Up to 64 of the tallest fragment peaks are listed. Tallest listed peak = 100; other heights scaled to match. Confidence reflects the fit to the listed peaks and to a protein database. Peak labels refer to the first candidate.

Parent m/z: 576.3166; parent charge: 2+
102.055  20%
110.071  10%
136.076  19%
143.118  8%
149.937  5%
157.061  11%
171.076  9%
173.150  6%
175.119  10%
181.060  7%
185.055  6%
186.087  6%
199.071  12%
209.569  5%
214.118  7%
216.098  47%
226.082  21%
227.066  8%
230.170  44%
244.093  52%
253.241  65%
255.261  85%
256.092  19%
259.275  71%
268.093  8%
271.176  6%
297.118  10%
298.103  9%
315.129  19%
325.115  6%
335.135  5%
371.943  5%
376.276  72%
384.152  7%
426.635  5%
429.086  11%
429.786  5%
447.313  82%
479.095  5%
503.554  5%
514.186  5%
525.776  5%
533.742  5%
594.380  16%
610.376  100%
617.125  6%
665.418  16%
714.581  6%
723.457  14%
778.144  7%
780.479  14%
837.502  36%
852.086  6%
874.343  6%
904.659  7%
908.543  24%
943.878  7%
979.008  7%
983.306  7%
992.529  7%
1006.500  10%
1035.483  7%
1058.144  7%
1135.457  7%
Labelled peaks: 376.276 -> y1 +K[TMT6plex], 447.313 -> y2 +A, 610.376 -> y3 +Y, 723.457 -> y4 +I, 780.479 -> y5 +G, 837.502 -> y6 +G, 908.543 -> y7 +A, 244.093 -> b2 +NE, 315.129 -> b3 +A, 226.082 -> b2-18, 227.066 -> b2-17, 297.118 -> b3-18, 298.103 -> b3-17, 216.098 -> a2, 186.087 -> AGG internal, 102.055 -> Imm-E, 136.076 -> Imm-Y, 230.170 -> tag ion
Peptide call: NEAGGIYAK[TMT6plex] (very strong)
Modified residues: a TMT 6/10/11-plex tag on K9; Molecular formula: C48[13C]4H83N12[15N]O16; Precursor mass error: +0.1 ppm; Explained intensity: 52%; Bond coverage: 7 of 8; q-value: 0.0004; Residues whose order the peaks leave open: N1-E2

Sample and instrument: Organism: Mytilus galloprovincialis. Proteins were proteolysed with trypsin. Note that the instrument was LTQ Orbitrap Elite.